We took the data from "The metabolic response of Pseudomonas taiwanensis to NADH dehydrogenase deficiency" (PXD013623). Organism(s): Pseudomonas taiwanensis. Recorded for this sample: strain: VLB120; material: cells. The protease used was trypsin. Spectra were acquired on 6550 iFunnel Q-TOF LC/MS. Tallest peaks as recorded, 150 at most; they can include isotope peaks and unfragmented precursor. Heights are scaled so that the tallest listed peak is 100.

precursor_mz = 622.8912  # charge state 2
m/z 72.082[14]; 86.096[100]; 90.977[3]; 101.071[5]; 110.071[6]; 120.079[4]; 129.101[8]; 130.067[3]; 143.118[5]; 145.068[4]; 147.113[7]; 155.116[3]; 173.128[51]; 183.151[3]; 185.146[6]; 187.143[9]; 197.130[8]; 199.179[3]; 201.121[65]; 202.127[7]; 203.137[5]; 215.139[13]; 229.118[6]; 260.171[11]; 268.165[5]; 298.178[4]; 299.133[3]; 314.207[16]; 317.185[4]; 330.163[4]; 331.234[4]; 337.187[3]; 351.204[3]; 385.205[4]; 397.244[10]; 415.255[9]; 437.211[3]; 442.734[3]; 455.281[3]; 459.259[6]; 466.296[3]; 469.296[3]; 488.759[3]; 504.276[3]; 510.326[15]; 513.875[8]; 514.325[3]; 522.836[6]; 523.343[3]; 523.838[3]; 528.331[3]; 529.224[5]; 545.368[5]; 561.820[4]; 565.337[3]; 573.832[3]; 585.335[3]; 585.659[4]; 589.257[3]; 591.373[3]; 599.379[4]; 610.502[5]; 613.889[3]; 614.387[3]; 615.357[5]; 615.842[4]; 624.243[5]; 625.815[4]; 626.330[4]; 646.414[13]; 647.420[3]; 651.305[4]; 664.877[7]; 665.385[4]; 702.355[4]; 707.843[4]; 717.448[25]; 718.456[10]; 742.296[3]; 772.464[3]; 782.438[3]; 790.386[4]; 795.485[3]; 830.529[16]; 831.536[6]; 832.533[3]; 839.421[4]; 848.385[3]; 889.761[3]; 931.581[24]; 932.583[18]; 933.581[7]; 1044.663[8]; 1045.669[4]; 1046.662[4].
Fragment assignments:
  147.113 y1 +K
  331.234 y3 +AL
  545.368 y5 +LT
  646.414 y6 +T
  717.448 y7 +A
  830.529 y8 +L
  931.581 y9 +T
  466.296 y9++
  1044.663 y10 +I
  522.836 y10++
  201.121 b2 +SL
  314.207 b3 +I
  415.255 b4 +T
  528.331 b5 +L
  599.379 b6 +A
  129.101 y1-H2O
  514.325 y10-NH3++
  397.244 b4-H2O
  510.326 b5-H2O
  795.485 b8-H2O
  173.128 a2
  613.889 precursor-H2O++
  614.387 precursor-NH3++
  187.143 int. IT-CO
  197.130 int. IT-H2O
  215.139 int. IT
  86.096 imm(L/I)
  202.127 b2 isotope
  647.420 y6 isotope
  718.456 y7 isotope
  831.536 y8 isotope
  832.533 y8 2nd isotope
  932.583 y9 isotope
  933.581 y9 2nd isotope
  1045.669 y10 isotope
Candidates:
1) SLITLATLTALK (confidence 99%)
Modified residues: none; Elemental formula: C57H105N13O17; Calculated mass: 1243.7751 Da; Error: -5.9 ppm; Cleavages seen: 8 of 11; Organism: Pseudomonas taiwanensis; Precursor neutral mass: 1243.768 Da